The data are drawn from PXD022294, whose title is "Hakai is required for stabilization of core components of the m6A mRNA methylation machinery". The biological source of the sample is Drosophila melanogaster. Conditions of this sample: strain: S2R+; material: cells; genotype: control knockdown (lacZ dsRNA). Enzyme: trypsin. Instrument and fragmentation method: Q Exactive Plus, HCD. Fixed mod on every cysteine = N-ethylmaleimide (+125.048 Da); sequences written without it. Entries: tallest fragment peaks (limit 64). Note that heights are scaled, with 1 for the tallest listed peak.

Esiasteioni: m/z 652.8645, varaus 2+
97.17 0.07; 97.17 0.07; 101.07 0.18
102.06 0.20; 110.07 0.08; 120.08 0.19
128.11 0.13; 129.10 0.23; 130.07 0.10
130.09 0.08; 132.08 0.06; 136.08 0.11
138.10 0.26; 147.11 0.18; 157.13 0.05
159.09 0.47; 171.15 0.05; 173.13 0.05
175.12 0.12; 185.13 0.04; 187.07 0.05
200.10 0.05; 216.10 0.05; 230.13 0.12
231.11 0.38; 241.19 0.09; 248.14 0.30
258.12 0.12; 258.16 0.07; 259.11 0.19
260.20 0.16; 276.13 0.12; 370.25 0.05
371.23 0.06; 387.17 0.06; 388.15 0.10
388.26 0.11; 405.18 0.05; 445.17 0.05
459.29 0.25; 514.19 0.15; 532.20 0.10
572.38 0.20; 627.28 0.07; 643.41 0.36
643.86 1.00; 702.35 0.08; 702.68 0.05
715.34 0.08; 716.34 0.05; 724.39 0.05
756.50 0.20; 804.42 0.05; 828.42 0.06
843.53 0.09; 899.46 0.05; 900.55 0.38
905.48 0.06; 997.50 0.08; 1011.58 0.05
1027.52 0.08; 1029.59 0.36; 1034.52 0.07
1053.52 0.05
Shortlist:
  QFEGSLALAQLK (confident, 99%)
Modifications: none; Precursor error: +0.6 ppm; Explained intensity: 66%; Cleavages seen: 10 of 11; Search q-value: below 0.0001; Source protein: Myosin heavy chain 95F (jar, Q01989); Residues: 674-685; Protein's organism: Drosophila melanogaster; Precursor neutral mass: 1303.714 Da; Stretches of unproven order: Q1-F2
Labelled peaks:
97.17 0.07 "?"; 97.17 0.07 "?"; 101.07 0.18 "a1"
102.06 0.20 "imm(E)"; 110.07 0.08 "?"; 120.08 0.19 "imm(F)"
128.11 0.13 "?"; 129.10 0.23 "y1-H2O"; 130.07 0.10 "?"
130.09 0.08 "y1-NH3"; 132.08 0.06 "?"; 136.08 0.11 "?"
138.10 0.26 "?"; 147.11 0.18 "y1"; 157.13 0.05 "int LA-CO"
159.09 0.47 "?"; 171.15 0.05 "?"; 173.13 0.05 "?"
175.12 0.12 "?"; 185.13 0.04 "int LA"; 187.07 0.05 "int EG"
200.10 0.05 "int AQ"; 216.10 0.05 "?"; 230.13 0.12 "?"
231.11 0.38 "?"; 241.19 0.09 "?"; 248.14 0.30 "a2"
258.12 0.12 "b2-H2O"; 258.16 0.07 "?"; 259.11 0.19 "b2-NH3"
260.20 0.16 "y2"; 276.13 0.12 "b2"; 370.25 0.05 "y3-H2O"
371.23 0.06 "y3-NH3"; 387.17 0.06 "b3-H2O"; 388.15 0.10 "b3-NH3"
388.26 0.11 "y3"; 405.18 0.05 "b3"; 445.17 0.05 "b4-NH3"
459.29 0.25 "y4"; 514.19 0.15 "?"; 532.20 0.10 "b5-NH3"
572.38 0.20 "y5"; 627.28 0.07 "?"; 643.41 0.36 "y6"
643.86 1.00 "parent-H2O^2+"; 702.35 0.08 "?"; 702.68 0.05 "?"
715.34 0.08 "b7-H2O"; 716.34 0.05 "?"; 724.39 0.05 "?"
756.50 0.20 "y7"; 804.42 0.05 "?"; 828.42 0.06 "b8-H2O"
843.53 0.09 "y8"; 899.46 0.05 "b9-H2O"; 900.55 0.38 "y9"
905.48 0.06 "?"; 997.50 0.08 "?"; 1011.58 0.05 "y10-H2O"
1027.52 0.08 "b10-H2O"; 1029.59 0.36 "y10"; 1034.52 0.07 "?"
1053.52 0.05 "?"